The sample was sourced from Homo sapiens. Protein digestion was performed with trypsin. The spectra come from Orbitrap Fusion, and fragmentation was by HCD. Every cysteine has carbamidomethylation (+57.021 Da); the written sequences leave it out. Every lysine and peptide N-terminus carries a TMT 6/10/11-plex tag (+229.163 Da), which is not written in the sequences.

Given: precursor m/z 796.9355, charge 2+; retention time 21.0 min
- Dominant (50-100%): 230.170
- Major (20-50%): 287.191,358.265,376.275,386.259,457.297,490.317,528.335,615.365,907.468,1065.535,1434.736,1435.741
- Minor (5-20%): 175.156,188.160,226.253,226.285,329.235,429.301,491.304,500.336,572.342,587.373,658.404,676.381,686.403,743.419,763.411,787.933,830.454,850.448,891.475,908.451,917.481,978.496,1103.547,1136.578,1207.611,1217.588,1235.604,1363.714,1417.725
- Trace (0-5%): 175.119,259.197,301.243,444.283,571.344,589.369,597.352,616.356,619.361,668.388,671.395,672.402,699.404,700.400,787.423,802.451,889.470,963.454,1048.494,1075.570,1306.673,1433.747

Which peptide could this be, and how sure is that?
#1 GVAASAGSSGENK	almost certain

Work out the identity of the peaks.
230.17 -> whole tag; 259.20 -> a1; 287.19 -> b1; 358.27 -> a2; 376.28 -> y1; 386.26 -> b2; 429.30 -> a3; 457.30 -> b3; 490.32 -> y2; 500.34 -> a4; 528.34 -> b4; 587.37 -> a5; 597.35 -> b5-H2O; 615.37 -> b5; 619.36 -> y3; 658.40 -> a6; 668.39 -> b6-H2O; 676.38 -> y4; 686.40 -> b6; 743.42 -> b7; 763.41 -> y5; 787.93 -> precursor-H2O++; 830.45 -> b8; 850.45 -> y6; 907.47 -> y7; 917.48 -> b9; 978.50 -> y8; 1065.54 -> y9; 1103.55 -> b11; 1136.58 -> y10; 1207.61 -> y11; 1217.59 -> b12; 1306.67 -> y12

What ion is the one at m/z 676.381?
m/z 676.381 corresponds to y4, i.e. the last 4 residues (GENK), charge 1+.